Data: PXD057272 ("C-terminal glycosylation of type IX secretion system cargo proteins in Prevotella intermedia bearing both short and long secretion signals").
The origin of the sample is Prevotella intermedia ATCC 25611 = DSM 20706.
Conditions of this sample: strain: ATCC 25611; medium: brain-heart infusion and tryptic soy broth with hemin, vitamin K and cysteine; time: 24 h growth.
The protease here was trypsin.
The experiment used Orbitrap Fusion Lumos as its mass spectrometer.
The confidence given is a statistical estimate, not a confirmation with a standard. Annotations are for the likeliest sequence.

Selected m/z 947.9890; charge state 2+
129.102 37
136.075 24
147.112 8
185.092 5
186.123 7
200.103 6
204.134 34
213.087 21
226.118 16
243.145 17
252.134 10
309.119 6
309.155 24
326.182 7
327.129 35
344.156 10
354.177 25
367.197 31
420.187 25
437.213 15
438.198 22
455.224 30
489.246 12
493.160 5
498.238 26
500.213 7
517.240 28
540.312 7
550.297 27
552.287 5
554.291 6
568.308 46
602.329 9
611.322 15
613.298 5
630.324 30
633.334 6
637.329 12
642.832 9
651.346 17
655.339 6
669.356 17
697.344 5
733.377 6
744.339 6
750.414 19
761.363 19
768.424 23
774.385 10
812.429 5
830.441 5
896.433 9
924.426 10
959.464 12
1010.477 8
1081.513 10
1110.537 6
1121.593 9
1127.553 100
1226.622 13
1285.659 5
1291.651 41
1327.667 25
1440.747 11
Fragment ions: 147.11 = y1 +K; 204.13 = y2 +G; 367.20 = y3 +Y; 498.24 = y4 +M; 611.32 = y5 +I; 774.39 = y6 +Y; 959.46 = y8 +GQ; 1127.55 = y10 +PA; 1226.62 = y11 +V; 1327.67 = y12 +T; 1440.75 = y13 +I; 213.09 = b2 +(+26)-EG; 327.13 = b3 +N; 455.22 = b4 +K; 568.31 = b5 +I; 669.36 = b6 +T; 768.42 = b7 +V; 1121.59 = b11; 642.83 = b12++ +Y; 129.10 = y1-H2O; 186.12 = y2-H2O; 655.34 = y12-H2O++; 309.12 = b3-H2O; 437.21 = b4-H2O; 438.20 = b4-NH3; 550.30 = b5-H2O; 651.35 = b6-H2O; 750.41 = b7-H2O; 185.09 = a2; 540.31 = a5; 226.12 = PAG internal; 243.15 = NK internal; 354.18 = PAGQ internal; 420.19 = AGQY internal; 517.24 = PAGQY internal; 630.32 = PAGQYI internal; 136.08 = Imm-Y
Possible sequences:
- (+26)-EGNKITVPAGQYIMYGK (confidence 90%)
PTMs: an acetaldehyde adduct on the N-terminus
Mass error: -1.3 ppm
Matched intensity: 76%
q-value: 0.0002
Stretches of unproven order: E1-G2, P8-A9, G10-Q11